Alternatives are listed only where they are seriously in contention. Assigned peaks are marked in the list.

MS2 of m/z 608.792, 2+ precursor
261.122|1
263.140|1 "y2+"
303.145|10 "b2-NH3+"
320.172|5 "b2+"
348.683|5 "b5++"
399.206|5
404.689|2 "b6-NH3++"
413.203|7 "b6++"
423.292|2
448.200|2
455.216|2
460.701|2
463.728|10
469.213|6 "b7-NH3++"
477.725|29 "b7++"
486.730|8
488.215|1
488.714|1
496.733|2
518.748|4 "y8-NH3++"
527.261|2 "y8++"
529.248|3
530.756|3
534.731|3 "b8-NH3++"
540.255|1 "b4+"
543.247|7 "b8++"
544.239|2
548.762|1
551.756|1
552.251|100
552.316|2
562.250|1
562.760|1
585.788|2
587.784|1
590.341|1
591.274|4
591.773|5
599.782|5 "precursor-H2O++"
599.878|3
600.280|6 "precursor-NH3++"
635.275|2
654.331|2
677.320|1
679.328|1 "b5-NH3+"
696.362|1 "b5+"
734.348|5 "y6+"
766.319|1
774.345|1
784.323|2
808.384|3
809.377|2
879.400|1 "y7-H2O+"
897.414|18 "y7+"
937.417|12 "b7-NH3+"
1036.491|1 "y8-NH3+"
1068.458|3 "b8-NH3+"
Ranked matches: {"YRYGREEML": 0.99}
Modified residues: none
Elemental formula: C53H81N15O16S
Calculated monoisotopic mass: 1215.5706 Da
Intensity explained: 43%
Bond coverage: 8 of 8
Observed mass: 1215.569 Da
Residues whose order the peaks leave open: none

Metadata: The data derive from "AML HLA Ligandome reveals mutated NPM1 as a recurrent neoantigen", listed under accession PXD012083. Sample organism: Homo sapiens. Sample conditions: material: peripheral blood mononuclear cells; clinical group: acute myeloid leukemia; extract: HLA-bound peptides (immunoprecipitation). Peptides analyzed as is, no protease digest. Fragmentation by CID.